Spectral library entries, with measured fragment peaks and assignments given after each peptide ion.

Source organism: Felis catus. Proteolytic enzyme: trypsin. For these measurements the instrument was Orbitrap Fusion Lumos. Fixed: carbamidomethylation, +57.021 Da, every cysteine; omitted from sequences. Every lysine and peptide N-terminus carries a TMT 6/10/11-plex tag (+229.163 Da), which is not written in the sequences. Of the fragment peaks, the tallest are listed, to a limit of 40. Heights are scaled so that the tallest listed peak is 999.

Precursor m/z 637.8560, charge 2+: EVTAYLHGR
	[110.071,518] = immonium H
	[112.086,77] = immonium R-NH3
	[136.075,87] = immonium Y
	[175.118,331] = y1
	[178.238,90]
	[195.086,91] = internal-HG
	[230.169,474] = whole tag
	[232.139,154] = y2
	[251.149,106] = internal-LH
	[331.216,215] = a1
	[352.171,283] = y3-NH3
	[359.211,465] = b1
	[369.198,130] = y3
	[458.280,228] = b2
	[482.281,79] = y4
	[508.290,78]
	[522.288,128] = b7 2+
	[550.799,86] = b8 2+
	[559.323,207] = b3
	[605.864,461]
	[607.837,191]
	[612.352,102] = b4-H2O
	[615.841,158]
	[628.849,240] = parent-H2O 2+
	[629.341,549] = parent-NH3 2+
	[630.362,532] = b4
	[645.347,105] = y5
	[716.380,160] = y6
	[765.430,142] = a5
	[793.425,845] = b5
	[817.428,349] = y7
	[878.515,76] = a6
	[906.509,797] = b6
	[916.495,461] = y8
	[1043.557,75] = b7
	[1045.537,239]
	[1100.562,147]
	[1103.561,75]
	[1117.573,999]
	[1120.581,796]
Conf.: 99%

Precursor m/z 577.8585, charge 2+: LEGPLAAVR
	[120.080,96]
	[158.092,92] = y1-NH3
	[175.118,570] = y1
	[178.238,97]
	[230.169,584] = whole tag
	[257.159,145] = y2-NH3
	[313.688,149]
	[315.258,183] = a1
	[328.196,63] = y3-NH3
	[343.253,259] = b1
	[370.230,81]
	[376.274,83]
	[400.275,161]
	[405.748,180]
	[444.301,63] = a2
	[472.295,329] = b2
	[499.342,237]
	[529.316,275] = b3
	[568.851,112] = parent-H2O 2+
	[597.280,101]
	[626.394,91] = y6
	[657.447,401]
	[683.417,535] = y7
	[692.333,80]
	[696.349,116]
	[711.456,73] = a5
	[739.452,380] = b5
	[756.513,84]
	[782.492,65] = a6
	[789.385,80]
	[795.419,62]
	[810.489,495] = b6
	[812.459,502] = y8
	[881.525,703] = b7
	[925.541,303]
	[980.587,209] = b8
	[982.563,82]
	[996.579,358]
	[997.579,999]
	[999.589,549]
Conf.: 99%